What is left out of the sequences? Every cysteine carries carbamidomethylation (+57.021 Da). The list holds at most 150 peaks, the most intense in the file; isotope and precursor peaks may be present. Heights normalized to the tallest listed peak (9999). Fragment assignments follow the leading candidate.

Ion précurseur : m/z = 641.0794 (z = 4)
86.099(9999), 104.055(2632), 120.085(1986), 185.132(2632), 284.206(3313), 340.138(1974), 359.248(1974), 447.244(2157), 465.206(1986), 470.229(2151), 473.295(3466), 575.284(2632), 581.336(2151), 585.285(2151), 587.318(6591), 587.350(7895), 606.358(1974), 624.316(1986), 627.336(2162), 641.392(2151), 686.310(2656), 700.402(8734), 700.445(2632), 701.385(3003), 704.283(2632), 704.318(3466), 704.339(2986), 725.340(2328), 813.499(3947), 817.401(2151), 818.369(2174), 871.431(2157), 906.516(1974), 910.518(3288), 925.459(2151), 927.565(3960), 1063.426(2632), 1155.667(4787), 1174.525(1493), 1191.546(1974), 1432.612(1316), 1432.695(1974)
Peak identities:
* 86.099 = imm(L/I)
* 104.055 = imm(M)
* 359.248 = y3
* 473.295 = y4
* 587.318 = y5
* 686.310 = b7-H2O
* 700.402 = y6
* 704.318 = b7
* 813.499 = y7
* 817.401 = b8
* 910.518 = y8-NH3
* 1155.667 = y10
Candidates, best first:
- TSGDTLELMEESLDINLLNNAIR [90%]
Mods: none
Theoretical neutral mass: 2560.2690 Da
Error: +7.6 ppm
Matched intensity: 42%
Backbone bonds with an ion: 8 of 22
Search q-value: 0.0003

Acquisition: The sample is from Homo sapiens. Experimental condition: strain: 585A1 induced pluripotent stem cell line; material: cells. Enzyme used for proteolysis: trypsin. Spectra were acquired on TripleTOF 5600.